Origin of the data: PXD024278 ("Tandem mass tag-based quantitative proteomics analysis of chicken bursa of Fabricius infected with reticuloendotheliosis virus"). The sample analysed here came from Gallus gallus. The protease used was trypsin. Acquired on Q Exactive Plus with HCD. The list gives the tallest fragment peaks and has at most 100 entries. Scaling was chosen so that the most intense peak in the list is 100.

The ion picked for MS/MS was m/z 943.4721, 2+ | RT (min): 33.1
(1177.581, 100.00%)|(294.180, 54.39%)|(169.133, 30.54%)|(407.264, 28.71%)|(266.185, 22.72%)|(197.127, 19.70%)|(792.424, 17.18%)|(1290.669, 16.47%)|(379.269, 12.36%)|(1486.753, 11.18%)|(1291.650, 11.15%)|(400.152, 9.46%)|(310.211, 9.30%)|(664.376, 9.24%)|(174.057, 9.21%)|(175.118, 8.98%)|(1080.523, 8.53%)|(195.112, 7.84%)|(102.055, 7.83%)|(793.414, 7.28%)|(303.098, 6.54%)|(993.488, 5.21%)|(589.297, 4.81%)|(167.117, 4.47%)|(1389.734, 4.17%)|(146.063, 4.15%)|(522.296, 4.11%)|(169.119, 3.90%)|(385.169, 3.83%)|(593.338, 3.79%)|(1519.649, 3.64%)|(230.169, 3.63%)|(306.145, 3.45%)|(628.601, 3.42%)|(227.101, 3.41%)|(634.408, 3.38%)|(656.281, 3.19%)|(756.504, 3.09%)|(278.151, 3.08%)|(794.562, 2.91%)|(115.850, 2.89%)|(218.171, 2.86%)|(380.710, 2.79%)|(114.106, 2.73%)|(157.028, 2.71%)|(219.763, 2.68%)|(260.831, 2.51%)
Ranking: {"(ac)-MEPPVLPSAEEAAALYR": "99%"}
Mods: acetylation on the N-terminus; Theoretical neutral mass: 1884.9292 Da; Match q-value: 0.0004
Peak labels:
1177.581,y11
294.180,internal PPV
169.133,internal PV-CO
407.264,internal PPVL
197.127,internal PV
792.424,y15++
1290.669,y12
400.152,b3
310.211,internal PVL
664.376,y6
174.057,b1
175.118,y1
1080.523,y10
195.112,internal PP
102.055,immonium E
793.414,y7
303.098,b2
993.488,y9
589.297,y11++
167.117,internal PP-CO
1389.734,y13
146.063,a1
522.296,y4
385.169,internal PSAE
593.338,y5
227.101,internal EP